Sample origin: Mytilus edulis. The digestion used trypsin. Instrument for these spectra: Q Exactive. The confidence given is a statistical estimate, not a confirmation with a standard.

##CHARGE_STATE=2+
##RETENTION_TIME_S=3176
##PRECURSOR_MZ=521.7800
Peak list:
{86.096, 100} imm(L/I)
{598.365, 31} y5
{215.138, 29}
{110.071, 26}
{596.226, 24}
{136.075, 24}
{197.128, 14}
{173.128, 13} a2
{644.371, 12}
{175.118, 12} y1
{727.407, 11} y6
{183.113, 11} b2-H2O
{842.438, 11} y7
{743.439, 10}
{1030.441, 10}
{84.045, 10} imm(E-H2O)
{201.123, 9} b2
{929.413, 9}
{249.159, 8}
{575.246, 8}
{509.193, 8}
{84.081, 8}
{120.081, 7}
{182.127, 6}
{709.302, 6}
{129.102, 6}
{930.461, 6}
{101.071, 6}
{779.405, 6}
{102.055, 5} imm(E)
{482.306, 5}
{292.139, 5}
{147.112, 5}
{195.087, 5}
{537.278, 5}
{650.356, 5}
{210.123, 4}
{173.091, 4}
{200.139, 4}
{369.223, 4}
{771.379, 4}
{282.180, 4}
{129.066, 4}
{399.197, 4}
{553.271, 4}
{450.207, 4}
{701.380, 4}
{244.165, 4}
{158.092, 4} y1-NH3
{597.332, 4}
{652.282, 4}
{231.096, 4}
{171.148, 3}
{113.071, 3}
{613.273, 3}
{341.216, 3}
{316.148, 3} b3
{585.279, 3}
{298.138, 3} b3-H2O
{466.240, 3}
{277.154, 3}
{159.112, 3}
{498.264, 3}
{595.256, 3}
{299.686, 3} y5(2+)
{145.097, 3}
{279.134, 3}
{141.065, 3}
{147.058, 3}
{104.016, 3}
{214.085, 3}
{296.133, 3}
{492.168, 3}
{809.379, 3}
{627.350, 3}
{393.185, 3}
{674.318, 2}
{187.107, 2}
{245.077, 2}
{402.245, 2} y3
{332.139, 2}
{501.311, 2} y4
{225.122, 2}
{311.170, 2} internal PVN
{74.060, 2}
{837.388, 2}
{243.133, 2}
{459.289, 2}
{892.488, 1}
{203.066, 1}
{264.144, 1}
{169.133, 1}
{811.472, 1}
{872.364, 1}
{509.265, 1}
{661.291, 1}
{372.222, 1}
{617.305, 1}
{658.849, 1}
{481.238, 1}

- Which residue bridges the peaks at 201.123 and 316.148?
  That is a gap of 115.025, so it matches aspartate (D) (residue mass 115.027).

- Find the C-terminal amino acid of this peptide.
  R, arginine.

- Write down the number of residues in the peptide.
  Its length is 9 residues.

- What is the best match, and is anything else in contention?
  LSDEPVNLR, high, 99%

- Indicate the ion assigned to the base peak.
  Peak at m/z 86.096, assigned imm(L/I): the immonium ion of leucine or isoleucine.

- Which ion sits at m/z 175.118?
  m/z: 175.118 | Ion: y1 | Description: the last residue (R), charge 1+